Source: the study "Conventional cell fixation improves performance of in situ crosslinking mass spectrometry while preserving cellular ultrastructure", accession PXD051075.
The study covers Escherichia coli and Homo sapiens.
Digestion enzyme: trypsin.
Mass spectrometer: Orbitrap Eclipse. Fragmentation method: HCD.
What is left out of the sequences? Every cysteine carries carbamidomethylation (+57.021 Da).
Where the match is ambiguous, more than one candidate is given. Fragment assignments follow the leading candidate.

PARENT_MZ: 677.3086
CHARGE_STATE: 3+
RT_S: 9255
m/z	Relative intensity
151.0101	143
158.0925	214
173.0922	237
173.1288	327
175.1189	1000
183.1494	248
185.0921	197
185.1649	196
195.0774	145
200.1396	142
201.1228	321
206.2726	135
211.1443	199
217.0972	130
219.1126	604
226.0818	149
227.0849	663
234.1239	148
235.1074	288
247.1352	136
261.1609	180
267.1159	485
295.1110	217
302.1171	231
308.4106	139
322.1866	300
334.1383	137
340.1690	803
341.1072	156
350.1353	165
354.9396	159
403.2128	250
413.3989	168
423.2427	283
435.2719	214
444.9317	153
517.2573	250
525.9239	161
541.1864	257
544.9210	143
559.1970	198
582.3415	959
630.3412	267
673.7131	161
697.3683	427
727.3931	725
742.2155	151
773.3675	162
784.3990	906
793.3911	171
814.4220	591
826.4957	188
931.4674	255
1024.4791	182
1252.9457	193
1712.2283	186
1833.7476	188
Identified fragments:
- 175.1189: y1
- 322.1866: y2
- 435.2719: y3
- 582.3415: y4
- 697.3683: y5
- 784.3990: y6
- 931.4674: y7
- 295.1110: b2
- 158.0925: y1-NH3
- 267.1159: a2
- 334.1383: internal FAD
- 350.1353: internal FSD
Top candidate: YMTQFADQNFSDFLFR - high, 99%
PTMs: none
Chemical formula: C94H128N22O27S
Theoretical neutral mass: 2028.9040 Da
Error: -0.0 ppm
Explained intensity: 32%
Stretches of unproven order: Y1-M2, T3-N9
Another precursor seems to contribute: ATENDIYNFFSPLNPMR (3+), giving b2 173.0922, y3 403.2128, y4 517.2573, y5 630.3412, y6 727.3931, y7 814.4220